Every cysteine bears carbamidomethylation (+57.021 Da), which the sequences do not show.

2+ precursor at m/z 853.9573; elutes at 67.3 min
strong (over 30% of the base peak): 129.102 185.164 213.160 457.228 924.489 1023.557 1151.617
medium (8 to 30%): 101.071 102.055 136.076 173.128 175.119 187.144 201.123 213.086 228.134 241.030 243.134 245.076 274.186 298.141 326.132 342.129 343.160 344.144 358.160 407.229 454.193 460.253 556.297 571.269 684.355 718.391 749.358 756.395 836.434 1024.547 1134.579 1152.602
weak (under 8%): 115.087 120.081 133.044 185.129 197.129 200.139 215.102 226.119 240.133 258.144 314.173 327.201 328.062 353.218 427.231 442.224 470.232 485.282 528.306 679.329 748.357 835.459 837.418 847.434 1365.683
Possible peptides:
#1 VIEDVQVAPPQAGEVR | 99%
PTMs: none
Theoretical neutral mass: 1705.8999 Da
Share of listed intensity explained: 60%
Cleavages seen: 10 of 15
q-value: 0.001
Termini: one end was not made by the enzyme
Explained peaks: 101.071 is imm Q | 102.055 is imm E | 175.119 is y1 | 185.164 is a2 | 200.139 is int(VQ-CO) | 213.160 is b2 | 215.102 is int(DV) | 226.119 is int(PQ) | 228.134 is int(VQ) | 243.134 is int(IE) | 245.076 is int(ED) | 274.186 is y2 | 326.132 is int(EDV-H2O) | 327.201 is int(VQV) | 343.160 is int(DVQ) | 344.144 is int(EDV) | 358.160 is int(IED) | 427.231 is y8²⁺ | 457.228 is b4 | 460.253 is y4 | 528.306 is a5 | 556.297 is b5 | 684.355 is b6 | 756.395 is y7 | 924.489 is y9 | 1023.557 is y10 | 1134.579 is y11-NH3 | 1151.617 is y11

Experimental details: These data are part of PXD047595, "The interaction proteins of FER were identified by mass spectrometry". The biological material was derived from Arabidopsis thaliana. Experimental condition: genotype: FER-GFP transgenic; treatment: FER-GFP pull-down. Digested with trypsin. Instrument = Q Exactive Plus; fragmentation = HCD.